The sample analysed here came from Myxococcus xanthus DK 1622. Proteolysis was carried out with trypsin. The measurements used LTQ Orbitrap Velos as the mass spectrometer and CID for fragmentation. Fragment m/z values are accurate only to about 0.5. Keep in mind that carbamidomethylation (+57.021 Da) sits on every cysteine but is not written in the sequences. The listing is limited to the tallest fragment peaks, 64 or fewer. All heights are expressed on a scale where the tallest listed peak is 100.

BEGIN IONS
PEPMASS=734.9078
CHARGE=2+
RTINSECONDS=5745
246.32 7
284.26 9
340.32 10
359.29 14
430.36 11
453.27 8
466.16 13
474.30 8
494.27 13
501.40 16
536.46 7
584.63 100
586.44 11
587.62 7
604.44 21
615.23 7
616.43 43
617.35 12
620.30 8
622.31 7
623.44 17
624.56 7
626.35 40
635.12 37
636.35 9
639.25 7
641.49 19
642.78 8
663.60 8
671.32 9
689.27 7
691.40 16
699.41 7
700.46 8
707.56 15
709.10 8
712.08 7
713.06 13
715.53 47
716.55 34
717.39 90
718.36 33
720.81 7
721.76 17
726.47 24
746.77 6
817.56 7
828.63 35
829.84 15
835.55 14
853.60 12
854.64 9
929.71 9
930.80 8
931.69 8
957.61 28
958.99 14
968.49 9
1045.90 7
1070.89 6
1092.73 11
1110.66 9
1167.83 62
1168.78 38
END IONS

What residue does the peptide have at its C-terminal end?
Arginine, R.

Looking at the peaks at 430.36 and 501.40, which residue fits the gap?
Here the gap is 71.04, a match for alanine (A) with its residue mass of 71.04.

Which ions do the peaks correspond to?
246.32 is y2 +AR, 359.29 is y3 +I, 430.36 is y4 +A, 501.40 is y5 +A, 616.43 is y6 +D, 715.53 is y7 +V, 828.63 is y8 +L, 957.61 is y9 +E, 1167.83 is y11 +PL, 584.63 is y11(2+), 635.12 is y12(2+) +T, 641.49 is b6, 853.60 is b8 +LV, 968.49 is b9 +D, 1110.66 is b11 +AA, 284.26 is b3-H2O, 494.27 is b5-H2O, 623.44 is b6-H2O, 835.55 is b8-H2O, 1092.73 is b11-H2O, 617.35 is y6 iso1, 624.56 is b6-H2O iso1, 1168.78 is y11 iso1

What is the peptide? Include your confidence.
EATPLELVDAAIAR
ID confidence: 99%

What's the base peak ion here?
The ion observed at m/z 584.63 is y11(2+). It represents the last 11 residues (PLELVDAAIAR), charge 2+.